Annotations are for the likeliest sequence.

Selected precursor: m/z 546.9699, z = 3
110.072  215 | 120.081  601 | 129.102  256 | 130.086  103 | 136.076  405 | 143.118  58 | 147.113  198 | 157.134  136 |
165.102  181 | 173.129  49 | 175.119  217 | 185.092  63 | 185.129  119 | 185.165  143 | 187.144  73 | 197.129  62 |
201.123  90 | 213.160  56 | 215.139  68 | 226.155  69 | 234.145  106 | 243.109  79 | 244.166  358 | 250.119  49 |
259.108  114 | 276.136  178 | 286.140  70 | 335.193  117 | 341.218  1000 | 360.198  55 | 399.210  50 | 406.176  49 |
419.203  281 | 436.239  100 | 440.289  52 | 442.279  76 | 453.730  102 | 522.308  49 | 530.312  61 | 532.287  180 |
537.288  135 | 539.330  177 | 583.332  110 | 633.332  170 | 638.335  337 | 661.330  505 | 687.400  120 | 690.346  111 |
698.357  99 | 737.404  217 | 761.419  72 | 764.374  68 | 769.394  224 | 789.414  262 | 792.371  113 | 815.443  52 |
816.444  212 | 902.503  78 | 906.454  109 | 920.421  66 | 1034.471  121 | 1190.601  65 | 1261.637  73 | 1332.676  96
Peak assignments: 147.113 y1 +K, 234.145 y2 +S, 335.193 y3 +T, 436.239 y4 +T, 537.288 y5 +T, 638.335 y6 +T, 737.404 y7 +V, 690.346 b6, 789.414 b7 +V, 902.503 b8 +I, 129.102 y1-H2O, 130.086 y1-NH3, 360.198 y7-H2O^2+, 761.419 a7, 286.140 IDG internal, 120.081 imm F
Peptide candidates:
  KFEIDGVIVTTTTSK, 0.99
Modified residues: none; Calculated mass: 1637.8876 Da; Mass error: +0.2 ppm; Intensity explained: 29%; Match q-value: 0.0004; Observed mass: 1637.888 Da

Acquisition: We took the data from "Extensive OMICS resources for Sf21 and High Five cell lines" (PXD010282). Organisms in this study: Spodoptera frugiperda and Trichoplusia ni. The sample: strain: Sf21; material: cells; extract: tryptic peptides, high pH reversed-phase prefractionated; method: MaxQuant Andromeda peak list, HCD FTMS. Protease: trypsin. Where isotope peaks gave a fragment's charge, it was converted to its singly charged m/z.